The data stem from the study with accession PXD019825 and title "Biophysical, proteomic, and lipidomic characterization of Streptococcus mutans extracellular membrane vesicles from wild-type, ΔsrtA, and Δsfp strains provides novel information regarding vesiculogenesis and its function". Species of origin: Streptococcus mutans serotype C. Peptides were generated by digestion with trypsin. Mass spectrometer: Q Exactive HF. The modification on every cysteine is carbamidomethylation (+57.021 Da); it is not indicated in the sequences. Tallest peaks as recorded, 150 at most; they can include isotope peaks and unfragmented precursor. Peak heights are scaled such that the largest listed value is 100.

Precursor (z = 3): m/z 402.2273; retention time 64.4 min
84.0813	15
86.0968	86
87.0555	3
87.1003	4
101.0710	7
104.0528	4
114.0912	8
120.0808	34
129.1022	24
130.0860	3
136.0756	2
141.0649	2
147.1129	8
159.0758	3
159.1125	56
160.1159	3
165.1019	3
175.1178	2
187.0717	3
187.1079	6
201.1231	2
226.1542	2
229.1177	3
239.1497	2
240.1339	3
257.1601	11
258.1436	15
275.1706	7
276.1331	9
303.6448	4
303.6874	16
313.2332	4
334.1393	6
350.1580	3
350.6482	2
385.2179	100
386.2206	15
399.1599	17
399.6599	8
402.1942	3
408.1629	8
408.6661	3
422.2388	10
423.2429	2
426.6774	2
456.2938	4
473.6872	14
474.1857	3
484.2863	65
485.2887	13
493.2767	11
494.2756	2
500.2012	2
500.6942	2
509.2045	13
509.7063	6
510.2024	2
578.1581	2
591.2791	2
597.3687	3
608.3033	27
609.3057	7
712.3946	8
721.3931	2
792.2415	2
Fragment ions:
- y1, 147.1129
- y2, 275.1706
- y3, 422.2388
- y4, 493.2767
- y5, 608.3033
- y6, 721.3931
- b3, 385.2179
- b4, 484.2863
- b5, 597.3687
- b6, 712.3946
- y1-H2O, 129.1022
- y1-NH3, 130.0860
- y2-H2O, 257.1601
- y2-NH3, 258.1436
- y5-NH3, 591.2791
- a4, 456.2938
- internal DA-CO, 159.0758
- internal DA, 187.0717
- internal LD-CO, 201.1231
- internal LD, 229.1177
- internal FQ, 276.1331
- internal DAF, 334.1393
- imm. K-NH3, 84.0813
- imm. L/I, 86.0968
- imm. Q, 101.0710
- imm. F, 120.0808
- imm. L/I iso1, 87.1003
- b3 iso1, 386.2206
- y3 iso1, 423.2429
- b4 iso1, 485.2887
- y4 iso1, 494.2756
- y5 iso1, 609.3057
Assignment: RLDVLDAFQK
Certainty: 0.99
PTMs: none; Calculated monoisotopic mass: 1203.6612 Da; Mass error: -0.9 ppm; Intensity explained: 71%; Organism: Streptococcus mutans; Measured neutral mass: 1203.660 Da; Residues the ladder does not order: R1-D3